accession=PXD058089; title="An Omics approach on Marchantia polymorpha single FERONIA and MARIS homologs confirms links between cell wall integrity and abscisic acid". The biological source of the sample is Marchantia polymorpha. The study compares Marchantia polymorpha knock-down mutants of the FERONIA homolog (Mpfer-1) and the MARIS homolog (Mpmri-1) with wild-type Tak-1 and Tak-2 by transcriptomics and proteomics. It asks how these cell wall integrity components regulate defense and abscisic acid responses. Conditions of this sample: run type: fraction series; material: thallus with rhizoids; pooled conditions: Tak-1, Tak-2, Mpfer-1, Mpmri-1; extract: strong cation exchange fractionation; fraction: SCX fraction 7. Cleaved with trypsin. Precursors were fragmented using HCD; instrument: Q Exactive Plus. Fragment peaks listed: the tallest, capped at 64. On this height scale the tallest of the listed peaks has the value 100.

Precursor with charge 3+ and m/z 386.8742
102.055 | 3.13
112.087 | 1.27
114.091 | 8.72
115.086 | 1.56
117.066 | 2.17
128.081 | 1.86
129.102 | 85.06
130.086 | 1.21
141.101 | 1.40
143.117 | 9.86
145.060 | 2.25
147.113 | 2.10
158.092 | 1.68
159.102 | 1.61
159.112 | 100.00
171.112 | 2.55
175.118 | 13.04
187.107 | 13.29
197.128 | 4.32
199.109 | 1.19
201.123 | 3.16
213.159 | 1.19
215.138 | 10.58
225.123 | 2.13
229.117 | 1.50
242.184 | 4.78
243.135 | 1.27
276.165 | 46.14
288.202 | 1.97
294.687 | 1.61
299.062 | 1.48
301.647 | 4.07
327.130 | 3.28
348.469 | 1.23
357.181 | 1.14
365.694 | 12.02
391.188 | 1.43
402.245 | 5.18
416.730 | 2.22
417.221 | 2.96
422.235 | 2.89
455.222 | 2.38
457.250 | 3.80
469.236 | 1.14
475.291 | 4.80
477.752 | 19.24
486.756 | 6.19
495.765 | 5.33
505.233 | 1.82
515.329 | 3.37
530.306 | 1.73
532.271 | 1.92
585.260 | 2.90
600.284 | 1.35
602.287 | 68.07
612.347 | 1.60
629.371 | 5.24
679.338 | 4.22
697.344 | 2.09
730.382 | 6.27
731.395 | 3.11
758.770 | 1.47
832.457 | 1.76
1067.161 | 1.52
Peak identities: y1 +R = 175.118 | y2 +T = 276.165 | y3 +D = 391.188 | y4 +N = 505.233 | y5 +P = 602.287 | y5++ = 301.647 | y6 +K = 730.382 | y6++ = 365.694 | y7++ +L = 422.235 | y8++ +E = 486.756 | b2 +SV = 187.107 | y1-NH3 = 158.092 | y5-NH3 = 585.260 | y6-NH3++ = 357.181 | y8-H2O++ = 477.752 | a2 = 159.112 | internal VE-CO = 201.123 | internal EL-CO = 215.138 | internal EL-H2O = 225.123 | internal VE = 229.117 | internal LK = 242.184 | internal EL = 243.135 | internal PND = 327.130 | internal KPND = 455.222 | immonium E = 102.055 | immonium R-NH3 = 112.087
First choice: SVELKPNDTR
ID confidence: 0.99
Other candidates: -
Mods: none; Theoretical neutral mass: 1157.6041 Da; Error: -2.8 ppm; Organism: Marchantia polymorpha; Measured neutral mass: 1157.601 Da; Order not shown by the fragments: S1-V2